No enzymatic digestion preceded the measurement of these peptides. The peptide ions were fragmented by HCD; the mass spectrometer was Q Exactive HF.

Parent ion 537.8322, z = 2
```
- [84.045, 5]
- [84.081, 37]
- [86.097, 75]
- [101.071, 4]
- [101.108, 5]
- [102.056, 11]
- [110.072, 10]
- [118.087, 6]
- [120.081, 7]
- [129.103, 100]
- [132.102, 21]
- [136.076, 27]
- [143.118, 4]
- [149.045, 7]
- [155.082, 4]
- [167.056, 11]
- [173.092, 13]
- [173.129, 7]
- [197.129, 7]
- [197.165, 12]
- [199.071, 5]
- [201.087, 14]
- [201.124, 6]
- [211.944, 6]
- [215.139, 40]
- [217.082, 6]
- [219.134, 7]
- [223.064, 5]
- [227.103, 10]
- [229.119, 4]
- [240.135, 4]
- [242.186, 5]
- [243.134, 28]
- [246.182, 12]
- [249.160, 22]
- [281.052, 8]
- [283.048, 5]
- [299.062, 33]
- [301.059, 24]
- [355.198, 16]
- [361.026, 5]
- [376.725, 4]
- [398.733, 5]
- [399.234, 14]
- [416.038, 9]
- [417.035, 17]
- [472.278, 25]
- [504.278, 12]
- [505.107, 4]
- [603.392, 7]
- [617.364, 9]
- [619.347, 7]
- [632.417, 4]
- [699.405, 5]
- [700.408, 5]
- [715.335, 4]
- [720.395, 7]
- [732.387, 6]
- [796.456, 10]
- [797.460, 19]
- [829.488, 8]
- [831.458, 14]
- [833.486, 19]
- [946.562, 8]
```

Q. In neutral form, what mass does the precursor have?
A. It is 1073.650 Da, since (m/z − 1.00728) × 2 gives that value.

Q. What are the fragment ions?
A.
- 84.045: imm E-H2O
- 84.081: imm K-NH3
- 86.097: imm L/I
- 101.108: a1
- 102.056: imm E
- 118.087: y1
- 120.081: imm F
- 242.186: b2
- 246.182: y2
- 355.198: PEK internal
- 472.278: y4
- 603.392: b5
- 619.347: y5
- 720.395: y6
- 829.488: b7
- 833.486: y7
- 946.562: y8

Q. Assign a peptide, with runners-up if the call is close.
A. {"KILTFPEKV": "high, 99%"}

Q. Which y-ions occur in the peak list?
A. y1, y2, y4, y5, y6, y7 and y8.